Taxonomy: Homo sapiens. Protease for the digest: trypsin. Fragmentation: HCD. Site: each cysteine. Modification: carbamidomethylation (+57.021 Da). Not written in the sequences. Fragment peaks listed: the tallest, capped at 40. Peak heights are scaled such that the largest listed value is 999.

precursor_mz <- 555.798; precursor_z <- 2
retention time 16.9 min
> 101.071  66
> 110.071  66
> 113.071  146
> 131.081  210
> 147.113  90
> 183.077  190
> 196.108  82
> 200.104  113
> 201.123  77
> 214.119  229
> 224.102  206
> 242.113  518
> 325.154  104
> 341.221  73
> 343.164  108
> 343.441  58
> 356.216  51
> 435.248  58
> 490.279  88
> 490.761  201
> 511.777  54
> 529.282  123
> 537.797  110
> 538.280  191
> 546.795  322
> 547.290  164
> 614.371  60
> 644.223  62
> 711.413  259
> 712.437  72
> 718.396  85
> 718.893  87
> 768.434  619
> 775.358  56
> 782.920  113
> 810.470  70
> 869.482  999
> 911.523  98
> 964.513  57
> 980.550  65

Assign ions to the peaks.
147.11 [y1 +K], 614.37 [y5], 711.41 [y6 +P], 356.22 [y6^2+], 768.43 [y7 +G], 869.48 [y8 +T], 435.25 [y8^2+], 242.11 [b2 +[+42.0106]-AQ], 343.16 [b3 +T], 490.28 [y9-H2O^2+], 490.76 [y9-NH3^2+], 224.10 [b2-H2O], 325.15 [b3-H2O], 214.12 [a2], 546.80 [parent-H2O^2+], 547.29 [parent-NH3^2+], 101.07 [imm(Q)]

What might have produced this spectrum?
[+42.0106]-AQTGPPRVDK
Posterior probability: 99%

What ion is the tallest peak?
The identity of the m/z 869.482 peak is y8: the last 8 residues (TGPPRVDK), charge 1+.

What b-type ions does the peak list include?
b2 and b3.